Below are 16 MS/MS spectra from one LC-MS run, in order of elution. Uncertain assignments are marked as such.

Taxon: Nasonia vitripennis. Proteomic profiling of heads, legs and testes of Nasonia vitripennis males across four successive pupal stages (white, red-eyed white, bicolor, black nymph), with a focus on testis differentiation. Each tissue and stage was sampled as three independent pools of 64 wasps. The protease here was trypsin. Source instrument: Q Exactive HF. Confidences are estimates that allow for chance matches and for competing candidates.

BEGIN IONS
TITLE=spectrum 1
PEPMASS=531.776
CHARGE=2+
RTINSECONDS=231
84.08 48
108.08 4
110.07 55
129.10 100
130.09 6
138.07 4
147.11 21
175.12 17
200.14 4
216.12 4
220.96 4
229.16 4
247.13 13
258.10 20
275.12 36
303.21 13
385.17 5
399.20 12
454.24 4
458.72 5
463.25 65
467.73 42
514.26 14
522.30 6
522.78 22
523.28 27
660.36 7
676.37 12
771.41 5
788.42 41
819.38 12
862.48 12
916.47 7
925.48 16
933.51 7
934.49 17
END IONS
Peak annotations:
immonium K-NH3	84.08
immonium H	110.07
y1-H2O	129.10
y1-NH3	130.09
y1	147.11
a2	247.13
b2	275.12
y2	303.21
b3-H2O	385.17
y7-H2O++	454.24
b7++	458.72
y7++	463.25
ELDR internal	514.26
y5	660.36
y6-NH3	771.41
y6	788.42
y7	925.48
Peptide: HHQELDRK (99%)
Chemical formula: C44H71N17O14; Explained intensity: 66%; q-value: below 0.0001

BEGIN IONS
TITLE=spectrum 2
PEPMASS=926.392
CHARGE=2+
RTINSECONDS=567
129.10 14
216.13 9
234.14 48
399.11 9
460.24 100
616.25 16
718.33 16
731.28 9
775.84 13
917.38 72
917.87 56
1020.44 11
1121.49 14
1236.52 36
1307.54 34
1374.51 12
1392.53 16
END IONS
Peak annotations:
y1-H2O	129.10
y2-H2O	216.13
y2	234.14
b4-H2O	399.11
y4	460.24
b6	616.25
y13++	718.33
b7	731.28
y14++	775.84
prec-H2O++	917.38
prec-NH3++	917.87
y9	1020.44
y10	1121.49
y11	1236.52
y12	1307.54
b13-H2O	1374.51
b13	1392.53
Peptide: EGDDKADTTENSEPESK (99%)
Chemical formula: C72H114N20O37; Explained intensity: 100%; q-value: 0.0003

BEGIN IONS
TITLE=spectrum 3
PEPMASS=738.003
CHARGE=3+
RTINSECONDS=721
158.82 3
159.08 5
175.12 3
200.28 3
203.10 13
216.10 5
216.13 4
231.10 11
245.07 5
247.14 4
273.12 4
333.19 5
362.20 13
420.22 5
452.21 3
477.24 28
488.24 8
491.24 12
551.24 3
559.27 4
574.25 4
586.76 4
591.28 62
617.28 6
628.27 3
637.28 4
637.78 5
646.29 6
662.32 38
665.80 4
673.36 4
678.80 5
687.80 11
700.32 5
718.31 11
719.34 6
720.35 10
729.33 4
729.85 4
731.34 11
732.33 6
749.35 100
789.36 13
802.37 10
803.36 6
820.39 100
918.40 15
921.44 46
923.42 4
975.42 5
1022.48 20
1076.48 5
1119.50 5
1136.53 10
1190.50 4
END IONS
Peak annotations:
GT internal	159.08
y1	175.12
a2	203.10
TN internal	216.10
b2	231.10
GTN internal	273.12
y3	333.19
y4	420.22
y10-H2O++	452.21
y5	477.24
b4	488.24
y6-NH3	574.25
b11-H2O++	586.76
y6	591.28
b5	617.28
b12-H2O++	637.28
b12-NH3++	637.78
b12++	646.29
y7	662.32
b13-H2O++	687.80
b6-H2O	700.32
b6	718.31
y8-H2O	731.34
b14++	732.33
y8	749.35
b7	789.36
y9-H2O	802.37
y9-NH3	803.36
y9	820.39
b8	918.40
y10	921.44
b9	975.42
y11	1022.48
b10	1076.48
y12-NH3	1119.50
y12	1136.53
b11	1190.50
Peptide: TEKEETAEGTNTTASANGSASR (99%)
Chemical formula: C85H142N28O41; Explained intensity: 86%; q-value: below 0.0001

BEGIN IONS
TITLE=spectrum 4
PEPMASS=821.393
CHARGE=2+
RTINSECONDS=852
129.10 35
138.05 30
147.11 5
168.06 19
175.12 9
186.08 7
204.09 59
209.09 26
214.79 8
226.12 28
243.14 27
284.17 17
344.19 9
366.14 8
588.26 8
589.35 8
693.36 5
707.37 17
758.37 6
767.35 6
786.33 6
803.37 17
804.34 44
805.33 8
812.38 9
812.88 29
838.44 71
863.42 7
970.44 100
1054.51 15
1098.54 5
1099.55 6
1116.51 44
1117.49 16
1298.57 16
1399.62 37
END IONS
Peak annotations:
y1-H2O	129.10
y1	147.11
b2-NH3	226.12
b2	243.14
y2	284.17
b3	344.19
b5	588.26
b7-H2O	786.33
b7	804.34
prec-H2O++	812.38
prec-NH3++	812.88
y7	838.44
y9	1054.51
y11	1298.57
y12	1399.62
Peptide: NKTDETDPQESLHK (90%)
Chemical formula: C67H108N20O28; Explained intensity: 46%; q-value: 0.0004; Protein: Translation initiation factor eIF2B subunit beta (100116522, A0A7M7G2X7)

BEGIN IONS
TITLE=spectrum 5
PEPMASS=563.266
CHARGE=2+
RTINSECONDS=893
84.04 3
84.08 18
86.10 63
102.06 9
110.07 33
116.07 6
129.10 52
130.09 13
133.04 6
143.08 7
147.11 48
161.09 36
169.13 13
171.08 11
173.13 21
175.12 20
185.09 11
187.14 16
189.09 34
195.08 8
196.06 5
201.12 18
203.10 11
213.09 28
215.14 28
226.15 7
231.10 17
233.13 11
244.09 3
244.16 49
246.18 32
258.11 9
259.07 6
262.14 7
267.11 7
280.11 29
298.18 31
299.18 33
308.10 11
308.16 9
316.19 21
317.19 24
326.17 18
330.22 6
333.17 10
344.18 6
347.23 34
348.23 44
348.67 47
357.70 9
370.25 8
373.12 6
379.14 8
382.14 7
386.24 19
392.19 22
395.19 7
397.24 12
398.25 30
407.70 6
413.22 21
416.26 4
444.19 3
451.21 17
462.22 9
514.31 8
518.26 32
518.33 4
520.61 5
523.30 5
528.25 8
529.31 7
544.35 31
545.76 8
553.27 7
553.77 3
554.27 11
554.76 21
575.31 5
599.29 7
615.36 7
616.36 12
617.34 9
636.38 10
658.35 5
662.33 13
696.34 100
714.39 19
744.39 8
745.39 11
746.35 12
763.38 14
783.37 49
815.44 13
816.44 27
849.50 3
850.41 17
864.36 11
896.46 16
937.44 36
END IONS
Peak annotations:
immonium E-H2O	84.04
immonium K-NH3	84.08
immonium L/I	86.10
immonium E	102.06
y1-H2O	129.10
y1-NH3	130.09
y1	147.11
a2	161.09
b2-H2O	171.08
b2	189.09
b3-H2O	258.11
y2	262.14
y3	333.17
y4	462.22
y6	662.33
y7-NH3	746.35
y7	763.38
y8	850.41
y9	937.44
Peptide: TSSSTSLEADK (99%)
Chemical formula: C44H76N12O22; Explained intensity: 24%; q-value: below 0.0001

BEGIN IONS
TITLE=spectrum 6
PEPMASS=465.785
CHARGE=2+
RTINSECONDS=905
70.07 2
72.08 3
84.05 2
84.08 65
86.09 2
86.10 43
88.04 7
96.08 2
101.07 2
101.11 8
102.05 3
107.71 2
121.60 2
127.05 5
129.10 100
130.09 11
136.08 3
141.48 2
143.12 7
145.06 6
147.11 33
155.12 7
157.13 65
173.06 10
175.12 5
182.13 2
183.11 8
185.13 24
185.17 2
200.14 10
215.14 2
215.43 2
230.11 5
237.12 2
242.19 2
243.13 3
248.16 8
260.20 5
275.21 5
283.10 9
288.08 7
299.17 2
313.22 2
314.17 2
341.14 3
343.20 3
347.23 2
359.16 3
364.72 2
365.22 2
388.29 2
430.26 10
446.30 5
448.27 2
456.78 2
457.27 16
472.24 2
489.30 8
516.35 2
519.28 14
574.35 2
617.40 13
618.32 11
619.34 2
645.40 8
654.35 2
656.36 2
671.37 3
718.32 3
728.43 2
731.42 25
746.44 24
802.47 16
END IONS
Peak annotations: no assignments
Peptide: not identified
A peptide near this m/z would explain some peaks: DGDAQVVTK, 2+, precursor 466.74. Ions: y1 147.11, b2 173.06, y2 248.16, b3 288.08, y3 347.23, y4 446.30, y5 574.35, y6 645.40

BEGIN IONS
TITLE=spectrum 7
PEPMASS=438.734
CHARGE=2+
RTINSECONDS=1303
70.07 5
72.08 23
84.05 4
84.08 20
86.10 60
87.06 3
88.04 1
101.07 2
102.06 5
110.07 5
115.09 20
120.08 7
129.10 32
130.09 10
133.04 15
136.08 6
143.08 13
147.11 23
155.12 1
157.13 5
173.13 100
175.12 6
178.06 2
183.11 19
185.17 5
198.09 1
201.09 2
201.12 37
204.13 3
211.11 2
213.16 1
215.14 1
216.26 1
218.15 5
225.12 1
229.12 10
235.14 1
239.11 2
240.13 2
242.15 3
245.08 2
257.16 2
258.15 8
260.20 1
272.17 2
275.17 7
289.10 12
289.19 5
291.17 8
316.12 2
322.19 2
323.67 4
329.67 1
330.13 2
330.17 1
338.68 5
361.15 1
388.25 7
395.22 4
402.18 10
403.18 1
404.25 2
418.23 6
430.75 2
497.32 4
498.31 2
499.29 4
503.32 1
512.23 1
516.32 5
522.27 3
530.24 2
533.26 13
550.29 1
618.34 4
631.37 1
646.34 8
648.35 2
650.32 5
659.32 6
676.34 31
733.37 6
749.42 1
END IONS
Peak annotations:
immonium Q-NH3	84.05
immonium K-NH3	84.08
immonium L/I	86.10
immonium Q	101.07
y1-H2O	129.10
y1-NH3	130.09
immonium C(cam)	133.04
y1	147.11
a2	173.13
b2-H2O	183.11
b2	201.12
QL internal	242.15
y2-H2O	257.16
y2-NH3	258.15
y2	275.17
C[+57.0215]Q internal	289.10
y5-NH3++	330.17
y5++	338.68
b3	361.15
y3	388.25
y6++	395.22
LC[+57.0215]Q internal	402.18
y4-NH3	499.29
y4	516.32
C[+57.0215]QLQ internal	530.24
y5-NH3	659.32
y5	676.34
Peptide: SLC[+57.0215]QLQK (99%)
Chemical formula: C36H65N11O12S; Explained intensity: 65%; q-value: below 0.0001; Protein: Kazal-like domain-containing protein (100118593, A0A7M7HE12)
Likely co-fragmented peptide: EVLDEAAK, 2+, precursor 437.73. Ions: y2 218.15, b2 229.12, y3 289.19, y4 418.23, y5 533.26, y6 646.34

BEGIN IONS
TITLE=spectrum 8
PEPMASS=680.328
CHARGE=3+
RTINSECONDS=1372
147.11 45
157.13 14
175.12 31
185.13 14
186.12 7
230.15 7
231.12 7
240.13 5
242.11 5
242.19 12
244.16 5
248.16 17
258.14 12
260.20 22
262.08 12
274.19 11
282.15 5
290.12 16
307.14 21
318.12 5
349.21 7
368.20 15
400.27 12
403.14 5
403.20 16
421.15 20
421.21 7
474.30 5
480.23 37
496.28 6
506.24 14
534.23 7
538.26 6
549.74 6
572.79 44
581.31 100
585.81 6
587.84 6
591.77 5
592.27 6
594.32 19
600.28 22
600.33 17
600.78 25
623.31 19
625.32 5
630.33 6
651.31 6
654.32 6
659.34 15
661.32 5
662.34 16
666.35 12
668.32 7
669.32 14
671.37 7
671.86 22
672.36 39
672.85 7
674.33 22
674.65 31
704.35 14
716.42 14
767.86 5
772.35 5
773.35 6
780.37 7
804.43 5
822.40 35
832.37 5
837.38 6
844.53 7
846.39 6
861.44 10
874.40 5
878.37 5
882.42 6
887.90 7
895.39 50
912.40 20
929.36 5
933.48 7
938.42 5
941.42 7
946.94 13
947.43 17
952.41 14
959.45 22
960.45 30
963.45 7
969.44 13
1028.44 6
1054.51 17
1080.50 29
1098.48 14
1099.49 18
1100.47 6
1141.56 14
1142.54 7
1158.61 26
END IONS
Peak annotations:
y1	147.11
y2-H2O	230.15
y4-NH3++	240.13
y2	248.16
y3	349.21
b3	368.20
y7++	480.23
y4	496.28
y9++	572.79
b11-H2O++	600.28
b11-NH3++	600.78
b6	651.31
y5	659.34
prec-H2O+++	674.33
prec-NH3+++	674.65
b13++	772.35
b7	780.37
y6	822.40
b14-NH3++	837.38
b8-NH3	878.37
b15-NH3++	887.90
b8	895.39
b16-NH3++	938.42
b16++	946.94
b9	952.41
y7	959.45
b10	1080.50
Peptide: NPRPGEEDGKHYYFTTK (99%)
Chemical formula: C91H131N25O29; Explained intensity: 35%; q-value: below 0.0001

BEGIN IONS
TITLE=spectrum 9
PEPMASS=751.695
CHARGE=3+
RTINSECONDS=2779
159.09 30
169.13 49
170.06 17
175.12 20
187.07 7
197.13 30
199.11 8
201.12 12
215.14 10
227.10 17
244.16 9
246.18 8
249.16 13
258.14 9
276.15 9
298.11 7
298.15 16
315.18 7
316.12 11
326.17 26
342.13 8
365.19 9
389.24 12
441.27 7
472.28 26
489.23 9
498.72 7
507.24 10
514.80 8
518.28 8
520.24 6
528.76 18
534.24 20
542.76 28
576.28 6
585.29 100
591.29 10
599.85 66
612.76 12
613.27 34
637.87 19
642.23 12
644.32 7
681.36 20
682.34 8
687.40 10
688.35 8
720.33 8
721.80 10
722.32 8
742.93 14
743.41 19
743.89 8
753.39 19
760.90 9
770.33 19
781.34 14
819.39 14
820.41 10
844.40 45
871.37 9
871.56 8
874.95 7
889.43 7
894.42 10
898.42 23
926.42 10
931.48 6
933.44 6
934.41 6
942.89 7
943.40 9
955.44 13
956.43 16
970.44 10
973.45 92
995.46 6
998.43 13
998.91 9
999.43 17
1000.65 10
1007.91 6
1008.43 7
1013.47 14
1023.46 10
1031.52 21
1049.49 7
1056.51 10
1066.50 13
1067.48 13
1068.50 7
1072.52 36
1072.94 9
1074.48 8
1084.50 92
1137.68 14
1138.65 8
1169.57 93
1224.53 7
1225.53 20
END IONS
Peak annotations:
immonium W	159.09
PV-CO internal	169.13
PV internal	197.13
PE-CO internal	199.11
PE internal	227.10
y2-H2O	258.14
y2	276.15
b2-NH3	298.15
b2	315.18
PVE internal	326.17
PED internal	342.13
y3	389.24
PVEY internal	489.23
b9-NH3++	498.72
b9++	507.24
y4	518.28
b10-NH3++	534.24
b10++	542.76
y9-H2O++	576.28
y9++	585.29
b11++	591.29
y5	681.36
PVEYYE internal	781.34
y6	844.40
y7-H2O	955.44
b8	956.43
y7	973.45
b9-H2O	995.46
b9	1013.47
a10	1056.51
b10-H2O	1066.50
b10-NH3	1067.48
y8	1072.52
b10	1084.50
y9	1169.57
Peptide: WKKPEDDGGAPVEYYEIEK (99%)
Chemical formula: C103H149N23O34; Explained intensity: 53%; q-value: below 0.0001

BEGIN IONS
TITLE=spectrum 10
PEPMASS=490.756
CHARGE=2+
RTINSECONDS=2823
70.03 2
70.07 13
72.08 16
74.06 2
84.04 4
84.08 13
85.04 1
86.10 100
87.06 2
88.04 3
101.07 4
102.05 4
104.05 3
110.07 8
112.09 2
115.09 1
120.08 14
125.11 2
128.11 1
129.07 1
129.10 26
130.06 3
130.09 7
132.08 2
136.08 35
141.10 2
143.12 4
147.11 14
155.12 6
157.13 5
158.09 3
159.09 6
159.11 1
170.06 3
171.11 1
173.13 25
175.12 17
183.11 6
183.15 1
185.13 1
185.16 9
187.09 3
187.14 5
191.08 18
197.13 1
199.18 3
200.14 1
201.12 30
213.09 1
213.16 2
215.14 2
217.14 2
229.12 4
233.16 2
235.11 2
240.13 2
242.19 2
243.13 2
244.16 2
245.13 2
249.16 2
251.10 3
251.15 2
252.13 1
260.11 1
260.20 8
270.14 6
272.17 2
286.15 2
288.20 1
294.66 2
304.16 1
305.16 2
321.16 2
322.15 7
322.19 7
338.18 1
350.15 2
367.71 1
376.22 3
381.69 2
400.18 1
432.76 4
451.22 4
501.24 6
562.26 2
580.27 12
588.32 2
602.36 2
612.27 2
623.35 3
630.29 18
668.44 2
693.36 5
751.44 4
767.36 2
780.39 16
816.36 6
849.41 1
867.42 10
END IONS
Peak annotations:
immonium E-H2O	84.04
immonium L/I	86.10
immonium E	102.05
immonium R-NH3	112.09
immonium F	120.08
y1-NH3	158.09
a2	173.13
y1	175.12
b2-H2O	183.11
b2	201.12
LE-CO internal	215.14
LE internal	243.13
b3-H2O	270.14
y2-NH3	305.16
y2	322.19
y6-H2O++	381.69
y4-H2O	562.26
y4	580.27
y5	693.36
y6	780.39
y7-H2O	849.41
y7	867.42
Peptide: LSSLEEFR (99%)
Chemical formula: C43H69N11O15; Explained intensity: 43%; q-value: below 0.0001

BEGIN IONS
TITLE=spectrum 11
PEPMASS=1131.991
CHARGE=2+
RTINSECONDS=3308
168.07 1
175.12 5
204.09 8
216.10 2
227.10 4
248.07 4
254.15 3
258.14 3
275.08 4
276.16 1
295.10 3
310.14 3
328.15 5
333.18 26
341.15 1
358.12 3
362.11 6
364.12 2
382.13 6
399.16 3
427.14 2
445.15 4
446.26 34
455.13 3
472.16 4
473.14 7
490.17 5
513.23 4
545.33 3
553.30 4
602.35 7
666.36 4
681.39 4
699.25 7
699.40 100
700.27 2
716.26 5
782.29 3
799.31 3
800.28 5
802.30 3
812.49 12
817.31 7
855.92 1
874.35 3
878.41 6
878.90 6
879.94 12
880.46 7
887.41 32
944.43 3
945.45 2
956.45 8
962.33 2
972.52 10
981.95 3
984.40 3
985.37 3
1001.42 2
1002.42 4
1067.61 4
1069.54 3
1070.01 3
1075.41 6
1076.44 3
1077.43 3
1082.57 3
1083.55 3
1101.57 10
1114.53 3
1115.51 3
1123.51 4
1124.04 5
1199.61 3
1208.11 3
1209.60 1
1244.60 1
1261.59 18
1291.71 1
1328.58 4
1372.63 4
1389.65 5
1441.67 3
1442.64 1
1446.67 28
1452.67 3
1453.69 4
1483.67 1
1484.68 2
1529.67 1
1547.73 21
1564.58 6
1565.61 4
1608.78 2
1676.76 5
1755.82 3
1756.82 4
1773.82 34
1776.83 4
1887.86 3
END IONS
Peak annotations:
b3	216.10
PE internal	227.10
SC[+57.0215] internal	248.07
PGV internal	254.15
y2-H2O	258.14
C[+57.0215]N internal	275.08
y2	276.16
PET-H2O internal	310.14
PET internal	328.15
y3	333.18
NPE internal	341.15
b4-H2O	358.12
SC[+57.0215]N internal	362.11
y4	446.26
b5-H2O	472.16
b5-NH3	473.14
b5	490.17
PETGQ internal	513.23
y5	545.33
PGVLGE internal	553.30
y6	602.35
y7-H2O	681.39
y7	699.40
b7	716.26
b8-H2O	799.31
y8	812.49
b8	817.31
y16-H2O++	878.41
y16-NH3++	878.90
y16++	887.41
y17++	944.43
y9	972.52
b10-NH3	985.37
y10-H2O	1083.55
y10	1101.57
y11	1261.59
y12-NH3	1372.63
y12	1389.65
y13	1446.67
y14	1547.73
b14	1564.58
y15	1676.76
y16-H2O	1755.82
y16-H2O iso1	1756.82
y16	1773.82
y17	1887.86
Peptide: GASC[+57.0215]NPETGQC[+57.0215]EC[+57.0215]LPGVLGEK (99%)
Chemical formula: C90H147N27O35S3; Explained intensity: 71%; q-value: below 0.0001; Protein: Laminin subunit alpha (A0A7M7Q8R6)

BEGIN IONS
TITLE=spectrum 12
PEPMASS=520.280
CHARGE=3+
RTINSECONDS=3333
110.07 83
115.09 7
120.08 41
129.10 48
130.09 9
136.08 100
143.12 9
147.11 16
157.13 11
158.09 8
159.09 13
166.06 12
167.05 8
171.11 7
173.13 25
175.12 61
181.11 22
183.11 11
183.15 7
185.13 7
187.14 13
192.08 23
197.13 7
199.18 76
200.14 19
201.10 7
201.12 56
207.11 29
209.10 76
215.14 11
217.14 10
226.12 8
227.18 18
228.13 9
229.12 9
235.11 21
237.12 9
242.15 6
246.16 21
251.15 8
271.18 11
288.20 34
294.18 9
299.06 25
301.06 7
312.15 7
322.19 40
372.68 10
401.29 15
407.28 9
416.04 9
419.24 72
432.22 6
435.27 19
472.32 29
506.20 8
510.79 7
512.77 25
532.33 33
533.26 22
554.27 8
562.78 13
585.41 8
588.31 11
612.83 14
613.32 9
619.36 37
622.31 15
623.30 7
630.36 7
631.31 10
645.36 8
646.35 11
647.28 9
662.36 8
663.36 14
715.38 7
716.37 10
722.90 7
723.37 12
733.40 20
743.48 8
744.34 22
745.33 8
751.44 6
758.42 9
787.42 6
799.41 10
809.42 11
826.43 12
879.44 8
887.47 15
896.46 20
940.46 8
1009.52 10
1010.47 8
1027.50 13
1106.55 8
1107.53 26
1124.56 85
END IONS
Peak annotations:
immonium H	110.07
immonium Y	136.08
IA-CO internal	157.13
y1-NH3	158.09
SL-CO internal	173.13
y1	175.12
AH-CO internal	181.11
SL-H2O internal	183.11
IA internal	185.13
a2	199.18
SL internal	201.12
AH internal	209.10
b2	227.18
y2-NH3	271.18
y2	288.20
IAH internal	322.19
a4	407.28
y3	419.24
b4	435.27
PMYN internal	506.20
y9-NH3++	554.27
y9++	562.78
y5	619.36
y10-H2O++	622.31
y10++	631.31
b6-H2O	645.36
b6	663.36
y6-H2O	715.38
y6-NH3	716.37
y12++	723.37
y6	733.40
b7	826.43
y7-NH3	879.44
y7	896.46
b8	940.46
b9-NH3	1010.47
b9	1027.50
y9-H2O	1106.55
y9-NH3	1107.53
y9	1124.56
Peptide: IIAHPMYNSLMIR (99%)
Chemical formula: C70H115N19O17S2; Explained intensity: 58%; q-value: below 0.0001

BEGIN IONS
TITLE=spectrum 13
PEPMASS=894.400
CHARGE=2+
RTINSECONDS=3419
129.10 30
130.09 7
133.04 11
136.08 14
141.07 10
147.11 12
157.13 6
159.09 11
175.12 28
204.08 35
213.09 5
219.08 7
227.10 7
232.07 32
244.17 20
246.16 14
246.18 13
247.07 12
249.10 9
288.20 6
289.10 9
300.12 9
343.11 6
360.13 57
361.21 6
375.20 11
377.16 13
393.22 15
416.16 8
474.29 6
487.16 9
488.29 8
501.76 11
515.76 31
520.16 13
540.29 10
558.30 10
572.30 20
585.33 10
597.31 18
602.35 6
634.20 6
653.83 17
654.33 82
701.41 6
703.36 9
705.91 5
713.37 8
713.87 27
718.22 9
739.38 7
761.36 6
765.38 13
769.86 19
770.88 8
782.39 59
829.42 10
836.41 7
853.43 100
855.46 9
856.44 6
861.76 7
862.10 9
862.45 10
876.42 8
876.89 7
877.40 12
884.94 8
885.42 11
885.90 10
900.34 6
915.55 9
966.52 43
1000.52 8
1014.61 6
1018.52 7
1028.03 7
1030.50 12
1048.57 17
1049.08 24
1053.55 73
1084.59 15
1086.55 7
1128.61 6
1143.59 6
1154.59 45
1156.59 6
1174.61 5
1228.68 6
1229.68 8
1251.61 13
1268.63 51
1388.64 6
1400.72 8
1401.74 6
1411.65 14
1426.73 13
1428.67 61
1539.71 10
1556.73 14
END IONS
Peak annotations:
a1	133.04
y1	175.12
a2	204.08
b2	232.07
y2	246.16
QC[+57.0215] internal	289.10
b3-NH3	343.11
b3	360.13
y3	393.22
b4	520.16
y4	540.29
y5	597.31
b5	634.20
y6	654.33
y14-H2O++	769.86
y7	782.39
y8-NH3	836.41
y8	853.43
y9	966.52
y10	1053.55
y11	1154.59
y12-NH3	1251.61
y12	1268.63
y13-NH3	1411.65
y13	1428.67
y14-NH3	1539.71
y14	1556.73
Peptide: C[+57.0215]AQC[+57.0215]NTSLAQGGFFAR (99%)
Chemical formula: C74H114N24O24S2; Explained intensity: 54%; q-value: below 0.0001

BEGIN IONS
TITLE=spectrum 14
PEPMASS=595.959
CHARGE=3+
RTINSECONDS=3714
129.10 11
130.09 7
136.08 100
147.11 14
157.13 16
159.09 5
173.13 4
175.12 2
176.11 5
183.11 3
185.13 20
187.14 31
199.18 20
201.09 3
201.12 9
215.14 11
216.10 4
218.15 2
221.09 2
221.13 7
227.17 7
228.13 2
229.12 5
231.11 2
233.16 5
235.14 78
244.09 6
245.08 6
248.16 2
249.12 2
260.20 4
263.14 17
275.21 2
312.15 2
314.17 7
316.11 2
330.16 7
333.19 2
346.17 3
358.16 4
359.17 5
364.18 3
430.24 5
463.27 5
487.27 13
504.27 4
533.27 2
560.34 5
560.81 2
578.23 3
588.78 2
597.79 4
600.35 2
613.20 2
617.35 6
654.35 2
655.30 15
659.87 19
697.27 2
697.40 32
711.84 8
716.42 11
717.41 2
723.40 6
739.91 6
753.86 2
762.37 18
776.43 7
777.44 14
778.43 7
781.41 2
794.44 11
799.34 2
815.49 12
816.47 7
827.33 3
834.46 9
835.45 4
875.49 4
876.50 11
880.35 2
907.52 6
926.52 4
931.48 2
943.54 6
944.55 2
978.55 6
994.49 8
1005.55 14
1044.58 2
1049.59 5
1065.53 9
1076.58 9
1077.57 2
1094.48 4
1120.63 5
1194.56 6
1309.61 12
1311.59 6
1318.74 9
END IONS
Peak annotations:
y1-H2O	129.10
y1-NH3	130.09
immonium Y	136.08
y1	147.11
immonium W	159.09
VT-CO internal	173.13
VT-H2O internal	183.11
TL-CO internal	187.14
EA internal	201.09
VT internal	201.12
TL internal	215.14
LD internal	229.12
a2	235.14
DE internal	245.08
b2	263.14
TLD-H2O internal	312.15
DEA internal	316.11
TLD internal	330.16
y2	333.19
b3-H2O	346.17
LDE internal	358.16
b3	364.18
y3	430.24
y4	487.27
y9++	533.27
y10-H2O++	588.78
y10++	597.79
y5	600.35
y11++	655.30
y6	697.40
y12++	711.84
y13-NH3++	753.86
y13++	762.37
y7	834.46
y8	994.49
y9	1065.53
y10	1194.56
y11	1309.61
Peptide: YVTLDEAC[+57.0215]HPLGPWK (99%)
Chemical formula: C82H120N20O23S; Explained intensity: 56%; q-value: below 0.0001; Protein: Deltamethrin resistance protein prag01 domain-containing protein (100113951, A0A7M7J6L8)

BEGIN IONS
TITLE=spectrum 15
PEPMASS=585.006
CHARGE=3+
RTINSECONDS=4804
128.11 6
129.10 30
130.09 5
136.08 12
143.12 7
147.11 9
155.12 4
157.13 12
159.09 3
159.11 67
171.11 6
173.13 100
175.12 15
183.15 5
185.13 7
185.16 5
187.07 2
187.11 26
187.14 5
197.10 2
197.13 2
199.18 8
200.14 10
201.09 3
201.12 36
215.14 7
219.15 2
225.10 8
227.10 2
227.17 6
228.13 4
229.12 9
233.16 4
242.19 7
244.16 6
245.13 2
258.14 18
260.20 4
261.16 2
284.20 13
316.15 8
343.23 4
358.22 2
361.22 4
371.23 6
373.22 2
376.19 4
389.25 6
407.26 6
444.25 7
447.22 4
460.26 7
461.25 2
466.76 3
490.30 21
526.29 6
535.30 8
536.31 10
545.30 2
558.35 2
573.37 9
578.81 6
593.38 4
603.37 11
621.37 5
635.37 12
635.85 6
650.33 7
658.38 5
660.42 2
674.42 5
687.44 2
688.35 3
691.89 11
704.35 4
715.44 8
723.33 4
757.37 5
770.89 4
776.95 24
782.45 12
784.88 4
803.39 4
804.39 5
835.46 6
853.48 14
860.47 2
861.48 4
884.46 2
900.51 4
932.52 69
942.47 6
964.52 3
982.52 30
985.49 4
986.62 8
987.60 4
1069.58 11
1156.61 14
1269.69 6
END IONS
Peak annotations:
a2	173.13
y1	175.12
b2	201.12
b3	258.14
GII internal	284.20
a4	343.23
y3	361.22
b4	371.23
y8++	466.76
y9-H2O++	526.29
y9++	535.30
y5	573.37
y10++	578.81
y12++	691.89
y14++	776.95
y7	835.46
y8	932.52
y9	1069.58
y10	1156.61
y11	1269.69
Peptide: TVGIILSHPFDVISVR (99%)
Chemical formula: C81H133N21O22; Explained intensity: 39%; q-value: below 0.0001; Protein: Uncharacterized protein (100117246, A0A7M7G3F3)

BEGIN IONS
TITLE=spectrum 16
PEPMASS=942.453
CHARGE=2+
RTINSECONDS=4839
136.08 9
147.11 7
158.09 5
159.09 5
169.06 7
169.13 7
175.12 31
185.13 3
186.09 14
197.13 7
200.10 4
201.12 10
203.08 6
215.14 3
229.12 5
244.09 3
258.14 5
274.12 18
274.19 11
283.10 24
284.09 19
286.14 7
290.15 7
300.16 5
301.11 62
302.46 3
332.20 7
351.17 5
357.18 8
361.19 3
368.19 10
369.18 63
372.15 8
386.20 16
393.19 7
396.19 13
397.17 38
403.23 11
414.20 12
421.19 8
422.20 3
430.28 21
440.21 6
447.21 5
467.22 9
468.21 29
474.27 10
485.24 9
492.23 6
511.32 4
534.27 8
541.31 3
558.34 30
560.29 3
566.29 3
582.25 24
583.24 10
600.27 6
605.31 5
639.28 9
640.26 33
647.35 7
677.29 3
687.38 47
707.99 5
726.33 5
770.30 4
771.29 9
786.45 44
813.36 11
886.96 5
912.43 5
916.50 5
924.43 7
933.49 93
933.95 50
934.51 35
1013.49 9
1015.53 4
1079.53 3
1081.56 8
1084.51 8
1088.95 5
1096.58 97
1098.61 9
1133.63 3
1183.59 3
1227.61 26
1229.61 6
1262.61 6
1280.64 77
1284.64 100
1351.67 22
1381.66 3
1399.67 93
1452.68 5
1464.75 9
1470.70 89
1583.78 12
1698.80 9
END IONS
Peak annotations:
immonium Y	136.08
a2	158.09
b2-NH3	169.06
y1	175.12
IA internal	185.13
b2	186.09
DI-CO internal	201.12
DI internal	229.12
ADG internal	244.09
y2	274.19
b3-H2O	283.10
b3-NH3	284.09
GDI internal	286.14
DIA internal	300.16
b3	301.11
VEQ internal	357.18
a4	386.20
b4-H2O	396.19
b4-NH3	397.17
b4	414.20
y4	430.28
b5-H2O	467.22
b5-NH3	468.21
b5	485.24
y5-NH3	541.31
y5	558.34
b6-H2O	582.25
b6-NH3	583.24
b6	600.27
y10-H2O++	605.31
b7-NH3	640.26
y6	687.38
b8-NH3	771.29
y7	786.45
prec-NH3++	933.95
y9	1096.58
y10	1227.61
y11	1284.64
y12-H2O	1381.66
y12	1399.67
y13-H2O	1452.68
y13	1470.70
y14	1583.78
Peptide: QGDIADGMYFVEQGVVR (99%)
Chemical formula: C82H126N22O27S; Explained intensity: 63%; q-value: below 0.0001
Likely co-fragmented peptide: MAAFLAPVATVSSSEFEK, 2+, precursor 942.98. Ions: y1 147.11, b2 203.08, b3 274.12, b4 421.19, b5 534.27, y6 726.33, y7 813.36, y8 912.43, y10 1084.51, y12 1280.64, y13 1351.67, y14 1464.75